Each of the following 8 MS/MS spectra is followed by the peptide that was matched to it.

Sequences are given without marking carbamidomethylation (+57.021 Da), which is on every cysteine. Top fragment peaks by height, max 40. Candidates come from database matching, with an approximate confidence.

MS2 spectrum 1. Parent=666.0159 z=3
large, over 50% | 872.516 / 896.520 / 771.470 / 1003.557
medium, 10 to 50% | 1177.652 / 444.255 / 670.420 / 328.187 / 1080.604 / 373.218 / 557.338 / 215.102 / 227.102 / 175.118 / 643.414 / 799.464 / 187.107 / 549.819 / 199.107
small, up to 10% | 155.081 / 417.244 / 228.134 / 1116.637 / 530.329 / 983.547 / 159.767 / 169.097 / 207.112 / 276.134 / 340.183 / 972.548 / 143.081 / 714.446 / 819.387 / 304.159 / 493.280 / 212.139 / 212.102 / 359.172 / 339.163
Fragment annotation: 175.12 is y1 +R | 373.22 is y3 +PT | 444.26 is y4 +A | 557.34 is y5 +L | 670.42 is y6 +L | 799.46 is y7 +E | 896.52 is y8 +P | 983.55 is y9 +S | 1080.60 is y10 +P | 1177.65 is y11 +P | 143.08 is b2 +AA | 212.10 is b3-H2O | 359.17 is b4-H2O | 155.08 is internal-GP | 169.10 is internal-AP | 199.11 is internal-PT | 227.10 is internal-PE | 276.13 is internal-FQ | 339.16 is internal-GPPS | 340.18 is internal-PEL
Top candidate: AASFQAWGPPSPELLAPTR
P(correct): 99%

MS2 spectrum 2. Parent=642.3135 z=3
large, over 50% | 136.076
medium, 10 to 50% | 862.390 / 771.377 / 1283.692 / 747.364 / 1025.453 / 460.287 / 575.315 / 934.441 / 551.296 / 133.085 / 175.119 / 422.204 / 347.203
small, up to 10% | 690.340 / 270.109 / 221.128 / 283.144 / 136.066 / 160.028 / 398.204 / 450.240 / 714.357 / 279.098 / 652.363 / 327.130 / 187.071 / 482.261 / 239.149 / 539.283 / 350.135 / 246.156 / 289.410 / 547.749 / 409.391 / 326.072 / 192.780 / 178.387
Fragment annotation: 175.12 is y1 +R | 246.16 is y2 +A | 347.20 is y3 +T | 460.29 is y4 +L | 575.32 is y5 +D | 690.34 is y6 +D | 747.36 is y7 +G | 862.39 is y8 +D | 1025.45 is y9 +Y | 539.28 is b6 | 652.36 is b7 +L | 422.20 is b5-H2O | 270.11 is internal-PGD | 279.10 is internal-YD | 327.13 is internal-GPGD | 482.26 is internal-PGDVL | 136.08 is immonium Y
Top candidate: IGPGDVLTFYDGDDLTAR
P(correct): 99%

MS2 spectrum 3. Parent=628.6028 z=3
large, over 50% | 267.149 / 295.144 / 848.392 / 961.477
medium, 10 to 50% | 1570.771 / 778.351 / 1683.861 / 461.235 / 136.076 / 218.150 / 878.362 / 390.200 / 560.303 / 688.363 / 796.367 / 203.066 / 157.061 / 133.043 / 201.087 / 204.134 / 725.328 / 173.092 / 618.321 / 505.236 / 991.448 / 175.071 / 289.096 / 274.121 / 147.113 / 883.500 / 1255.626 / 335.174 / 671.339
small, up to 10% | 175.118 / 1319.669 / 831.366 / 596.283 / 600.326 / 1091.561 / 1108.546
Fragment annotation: 147.11 is y1 +K | 204.13 is y2 +G | 335.17 is y3 +M | 596.28 is y5 +NF | 725.33 is y6 +E | 796.37 is y7 +A | 203.07 is b2 +SD | 778.35 is y7-H2O | 175.07 is a2 | 133.04 is immonium C(cam) | 136.08 is immonium Y
Top candidate: SDEGKYTCFAENFMGK
P(correct): 90%

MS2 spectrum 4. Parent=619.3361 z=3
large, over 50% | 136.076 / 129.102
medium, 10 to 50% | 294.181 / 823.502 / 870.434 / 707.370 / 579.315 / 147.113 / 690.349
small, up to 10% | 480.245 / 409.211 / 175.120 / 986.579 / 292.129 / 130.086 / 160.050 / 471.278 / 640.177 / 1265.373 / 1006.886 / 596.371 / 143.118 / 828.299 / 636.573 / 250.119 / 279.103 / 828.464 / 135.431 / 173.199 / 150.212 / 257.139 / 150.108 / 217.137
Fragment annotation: 147.11 is y1 +K | 294.18 is y2 +F | 409.21 is y3 +D | 480.25 is y4 +A | 579.32 is y5 +V | 707.37 is y6 +Q | 870.43 is y7 +Y | 596.37 is b6 | 823.50 is b8 +IN | 129.10 is y1-H2O | 130.09 is y1-NH3 | 690.35 is y6-NH3 | 143.12 is a2 | 292.13 is internal-YQ | 136.08 is immonium Y
Top candidate: LGIKPSINYYQVADFK
P(correct): 99%

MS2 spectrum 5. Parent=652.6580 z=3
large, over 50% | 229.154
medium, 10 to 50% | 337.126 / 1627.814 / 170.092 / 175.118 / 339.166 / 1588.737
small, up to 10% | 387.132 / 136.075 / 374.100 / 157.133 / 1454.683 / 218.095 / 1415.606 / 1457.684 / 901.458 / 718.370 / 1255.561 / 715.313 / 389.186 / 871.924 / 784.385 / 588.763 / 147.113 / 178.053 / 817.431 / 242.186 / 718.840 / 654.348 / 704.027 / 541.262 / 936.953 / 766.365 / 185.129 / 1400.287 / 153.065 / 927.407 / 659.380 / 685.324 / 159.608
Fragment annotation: 229.15 is y2 +PL | 389.19 is y3 +C | 185.13 is b2 +AL | 654.35 is b6 | 1454.68 is b13 | 784.39 is b14^2 +L | 718.84 is b13-H2O^2 | 157.13 is a2 | 387.13 is internal-PCE | 541.26 is internal-PEDAK | 715.31 is internal-PCESQL
Top candidate: ALKPEDAKPCESQLCPL
P(correct): 90%

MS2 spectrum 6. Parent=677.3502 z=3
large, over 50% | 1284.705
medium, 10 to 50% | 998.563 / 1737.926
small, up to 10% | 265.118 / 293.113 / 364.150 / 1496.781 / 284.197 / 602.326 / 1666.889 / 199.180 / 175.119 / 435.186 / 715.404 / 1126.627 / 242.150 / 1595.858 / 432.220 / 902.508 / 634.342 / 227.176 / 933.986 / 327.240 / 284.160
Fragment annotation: 175.12 is y1 +R | 902.51 is y8 | 1284.71 is y11 +PRE | 1496.78 is y13 +PD | 1595.86 is y14 +V | 1666.89 is y15 +A | 1737.93 is y16 +A | 933.99 is y17^2 +E | 293.11 is b2 +YE | 364.15 is b3 +A | 435.19 is b4 +A | 634.34 is y11-NH3^2 | 265.12 is a2 | 199.18 is internal-LL-CO | 227.18 is internal-LL | 242.15 is internal-AAV
Top candidate: YEAAVPDPREPGEFALLR
P(correct): 90%

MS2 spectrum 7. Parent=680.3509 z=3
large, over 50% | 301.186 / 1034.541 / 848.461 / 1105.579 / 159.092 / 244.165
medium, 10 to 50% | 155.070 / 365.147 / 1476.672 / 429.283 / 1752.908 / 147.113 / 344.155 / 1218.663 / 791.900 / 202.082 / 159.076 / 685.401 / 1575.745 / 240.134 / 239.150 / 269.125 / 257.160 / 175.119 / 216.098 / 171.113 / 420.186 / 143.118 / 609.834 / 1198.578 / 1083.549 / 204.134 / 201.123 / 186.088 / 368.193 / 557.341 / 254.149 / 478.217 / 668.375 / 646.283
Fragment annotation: 147.11 is y1 +K | 204.13 is y2 +G | 301.19 is y3 +P | 429.28 is y4 +K | 557.34 is y5 +Q | 685.40 is y6 +Q | 848.46 is y7 +Y | 1034.54 is y8 +W | 1105.58 is y9 +A | 1218.66 is y10 +L | 609.83 is y10^2 | 791.90 is y13^2 +SNY | 1752.91 is y15 +GI | 159.08 is b2 +AS | 344.16 is b4 +QG | 668.38 is y6-NH3 | 269.13 is b3-H2O | 143.12 is internal-GI-CO | 171.11 is internal-GI | 186.09 is internal-QG | 201.12 is internal-IS | 202.08 is internal-SN | 216.10 is internal-SQ | 257.16 is internal-QK | 365.15 is internal-SNY | 420.19 is internal-YQQ | 159.09 is immonium W
Top candidate: ASQGISNYLAWYQQKPGK
P(correct): 99%

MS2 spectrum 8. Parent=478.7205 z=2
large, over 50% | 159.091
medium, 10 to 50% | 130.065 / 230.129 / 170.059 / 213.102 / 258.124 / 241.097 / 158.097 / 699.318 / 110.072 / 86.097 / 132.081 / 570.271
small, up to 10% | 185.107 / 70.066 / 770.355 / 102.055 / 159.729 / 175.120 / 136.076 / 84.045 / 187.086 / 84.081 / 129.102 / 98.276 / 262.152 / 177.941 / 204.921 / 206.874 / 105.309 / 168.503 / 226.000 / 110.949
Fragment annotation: 175.12 is y1 +R | 262.15 is y2 +S | 570.27 is y6 | 699.32 is y7 +E | 770.36 is y8 +A | 258.12 is b2 +WA | 230.13 is a2 | 84.05 is immonium E-H2O | 102.06 is immonium E | 110.07 is immonium H | 159.09 is immonium W
Top candidate: WAEGGGHSR
P(correct): 99%

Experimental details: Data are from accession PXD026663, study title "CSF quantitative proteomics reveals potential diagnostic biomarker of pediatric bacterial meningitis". The biological material was derived from Homo sapiens. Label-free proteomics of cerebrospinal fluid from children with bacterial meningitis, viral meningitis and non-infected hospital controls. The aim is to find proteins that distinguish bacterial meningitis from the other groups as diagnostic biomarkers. Digest: trypsin. Spectra from Q Exactive. These are deconvoluted peaks, so an ion of higher charge, the precursor included, can appear at its 1+ m/z.